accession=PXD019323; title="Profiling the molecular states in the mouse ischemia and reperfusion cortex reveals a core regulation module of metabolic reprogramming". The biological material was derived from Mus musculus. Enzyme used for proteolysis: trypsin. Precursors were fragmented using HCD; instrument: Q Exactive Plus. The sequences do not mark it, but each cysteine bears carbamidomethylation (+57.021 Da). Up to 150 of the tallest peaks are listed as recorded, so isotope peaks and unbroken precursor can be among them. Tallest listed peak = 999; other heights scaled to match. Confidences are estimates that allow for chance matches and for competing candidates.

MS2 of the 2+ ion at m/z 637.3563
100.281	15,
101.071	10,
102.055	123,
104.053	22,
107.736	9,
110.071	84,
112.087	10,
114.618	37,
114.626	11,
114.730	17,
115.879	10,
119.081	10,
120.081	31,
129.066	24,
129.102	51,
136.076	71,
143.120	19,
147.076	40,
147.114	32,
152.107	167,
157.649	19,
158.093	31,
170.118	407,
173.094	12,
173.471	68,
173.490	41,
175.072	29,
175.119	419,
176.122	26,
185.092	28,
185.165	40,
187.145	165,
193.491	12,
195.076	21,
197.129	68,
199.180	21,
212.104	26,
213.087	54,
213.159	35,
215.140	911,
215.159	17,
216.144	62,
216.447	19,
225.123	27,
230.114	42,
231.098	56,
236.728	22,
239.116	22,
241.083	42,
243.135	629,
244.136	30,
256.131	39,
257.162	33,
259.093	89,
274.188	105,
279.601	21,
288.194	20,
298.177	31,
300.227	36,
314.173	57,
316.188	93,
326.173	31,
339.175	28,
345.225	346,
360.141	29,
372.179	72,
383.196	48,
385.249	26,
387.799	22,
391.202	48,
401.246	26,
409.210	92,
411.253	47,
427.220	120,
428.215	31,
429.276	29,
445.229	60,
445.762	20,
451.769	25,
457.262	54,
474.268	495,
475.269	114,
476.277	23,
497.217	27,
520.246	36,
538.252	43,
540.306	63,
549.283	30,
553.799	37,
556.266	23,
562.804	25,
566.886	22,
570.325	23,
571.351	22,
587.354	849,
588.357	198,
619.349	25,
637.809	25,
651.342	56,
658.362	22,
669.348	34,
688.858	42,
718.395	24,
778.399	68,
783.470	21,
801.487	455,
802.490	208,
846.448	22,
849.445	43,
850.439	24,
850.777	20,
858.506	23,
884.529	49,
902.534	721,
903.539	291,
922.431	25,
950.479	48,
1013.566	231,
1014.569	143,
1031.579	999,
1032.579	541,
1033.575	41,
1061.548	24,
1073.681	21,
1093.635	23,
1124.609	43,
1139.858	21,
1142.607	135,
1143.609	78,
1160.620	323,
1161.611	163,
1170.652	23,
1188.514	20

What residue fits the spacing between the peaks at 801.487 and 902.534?
Gap of 101.047 observed, consistent with residue mass 101.048 for threonine (T).

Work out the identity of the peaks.
y1 +R	175.119
y2 +V	274.188
y3 +A	345.225
y4 +E	474.268
y5 +L	587.354
y6 +K[+86.0368]	801.487
y6++	401.246
y7 +T	902.534
y7++	451.769
y8 +E	1031.579
y9 +E	1160.620
b2 +LE	243.135
b3 +E	372.179
y1-NH3	158.093
y2-NH3	257.162
y5-NH3	570.325
y6-H2O	783.470
y7-H2O	884.529
y8-H2O	1013.566
y9-H2O	1142.607
b2-H2O	225.123
b5-H2O	669.348
a2	215.140
internal ET-H2O	213.087
internal ET	231.098
internal EE-H2O	241.083
internal EE	259.093
internal TK[+86.0368]-CO	288.194
internal TK[+86.0368]-H2O	298.177
internal LEA	314.173
internal TK[+86.0368]	316.188
internal EET	360.141
internal ETK[+86.0368]-H2O	427.220
internal ETK[+86.0368]	445.229
E immonium	102.055
R-NH3 immonium	112.087
y1 isotope	176.122
a2 isotope	216.144
b2 isotope	244.136
y4 isotope	475.269
y5 isotope	588.357
y6 isotope	802.490
y7 isotope	903.539
y8-H2O isotope	1014.569
y8 isotope	1032.579
y8 2nd isotope	1033.575
y9-H2O isotope	1143.609

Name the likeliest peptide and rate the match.
LEETK[+86.0368]LEAVR
Certainty: 90%

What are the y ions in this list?
y1, y2, y3, y4, y5, y6, y7, y8 and y9.